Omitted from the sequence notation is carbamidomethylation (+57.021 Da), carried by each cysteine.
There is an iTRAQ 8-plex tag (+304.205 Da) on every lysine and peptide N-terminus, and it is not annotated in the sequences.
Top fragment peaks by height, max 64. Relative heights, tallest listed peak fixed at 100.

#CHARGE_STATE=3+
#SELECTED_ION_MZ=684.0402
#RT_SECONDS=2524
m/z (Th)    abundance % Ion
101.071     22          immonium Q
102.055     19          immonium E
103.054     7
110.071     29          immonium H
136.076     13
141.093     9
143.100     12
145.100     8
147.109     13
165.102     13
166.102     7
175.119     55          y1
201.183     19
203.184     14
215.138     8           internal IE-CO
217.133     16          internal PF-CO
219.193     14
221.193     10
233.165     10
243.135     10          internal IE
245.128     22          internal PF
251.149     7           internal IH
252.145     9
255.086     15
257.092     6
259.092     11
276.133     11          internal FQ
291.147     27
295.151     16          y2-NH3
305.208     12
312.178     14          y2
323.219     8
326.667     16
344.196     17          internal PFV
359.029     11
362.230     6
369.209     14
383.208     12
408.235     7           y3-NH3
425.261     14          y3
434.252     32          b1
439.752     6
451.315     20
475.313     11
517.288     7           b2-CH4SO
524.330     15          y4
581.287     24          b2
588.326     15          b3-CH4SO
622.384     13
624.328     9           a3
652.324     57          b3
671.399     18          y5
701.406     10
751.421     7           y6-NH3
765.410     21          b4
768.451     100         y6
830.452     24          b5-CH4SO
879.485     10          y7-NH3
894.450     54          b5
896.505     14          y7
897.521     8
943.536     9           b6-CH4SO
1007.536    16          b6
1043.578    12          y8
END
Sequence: EM[+15.9949]AIELFQPFVIHR
Reliability: confident
Could also be: none
Precursor error: -1.8 ppm; Bond coverage: 13 of 13; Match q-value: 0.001; Species: Microcystis aeruginosa; Measured neutral mass: 2049.099 Da; Residues whose order the peaks leave open: none

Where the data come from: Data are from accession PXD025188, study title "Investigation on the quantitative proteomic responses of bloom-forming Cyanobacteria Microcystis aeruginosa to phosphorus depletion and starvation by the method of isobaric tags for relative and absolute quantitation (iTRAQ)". This sample is of Microcystis aeruginosa origin. Conditions of this sample: strain: FACHB-905; material: cells; medium: BG-11 with varied phosphorus; time: 7 days; mixed conditions: phosphorus 5.4 mg/L (2 replicates), 0.054 mg/L (3 replicates), 0 mg/L (3 replicates); fraction: SCX fraction 10. Protease for the digest: trypsin. MS2 spectra: HCD, acquired on Q Exactive HF.